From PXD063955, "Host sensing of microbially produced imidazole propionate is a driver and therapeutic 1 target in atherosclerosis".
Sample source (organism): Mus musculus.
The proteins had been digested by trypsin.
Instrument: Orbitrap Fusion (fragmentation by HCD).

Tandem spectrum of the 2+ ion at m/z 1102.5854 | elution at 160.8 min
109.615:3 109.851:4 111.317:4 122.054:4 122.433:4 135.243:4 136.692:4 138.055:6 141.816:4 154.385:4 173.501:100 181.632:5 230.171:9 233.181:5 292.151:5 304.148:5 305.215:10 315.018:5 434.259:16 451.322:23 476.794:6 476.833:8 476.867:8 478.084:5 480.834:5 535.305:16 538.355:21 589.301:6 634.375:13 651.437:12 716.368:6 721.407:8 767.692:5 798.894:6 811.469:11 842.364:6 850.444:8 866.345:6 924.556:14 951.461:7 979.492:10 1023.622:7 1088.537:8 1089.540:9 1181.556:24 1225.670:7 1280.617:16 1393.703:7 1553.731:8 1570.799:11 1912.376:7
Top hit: [TMTpro]-ETVSEESN[Deamidated]VLC[Carbamidomethyl]LSK[TMTpro]
Reliability: 98%
Elemental formula: C81[13C]14H160N18[15N]4O34S | Theoretical neutral mass: 2203.1539 Da | Cleavages seen: 12 of 13 | Source protein: Elongation factor 2 (Eef2, P58252) | Organism: Mus musculus
Assignments:
109.615 3 ?
109.851 4 ?
111.317 4 ?
122.054 4 ?
122.433 4 ?
135.243 4 ?
136.692 4 ?
138.055 6 ?
141.816 4 ?
154.385 4 ?
173.501 100 ?
181.632 5 ?
230.171 9 ?
233.181 5 ?
292.151 5 ?
304.148 5 ?
305.215 10 intact tag
315.018 5 ?
434.259 16 b1
451.322 23 y1
476.794 6 ?
476.833 8 ?
476.867 8 ?
478.084 5 ?
480.834 5 ?
535.305 16 b2
538.355 21 y2
589.301 6 ?
634.375 13 b3
651.437 12 y3
716.368 6 ?
721.407 8 b4
767.692 5 ?
798.894 6 ?
811.469 11 y4
842.364 6 ?
850.444 8 b5
866.345 6 ?
924.556 14 y5
951.461 7 ?
979.492 10 b6
1023.622 7 y6
1088.537 8 ?
1089.540 9 ?
1181.556 24 b8
1225.670 7 y8
1280.617 16 b9
1393.703 7 b10
1553.731 8 b11
1570.799 11 y11
1912.376 7 ?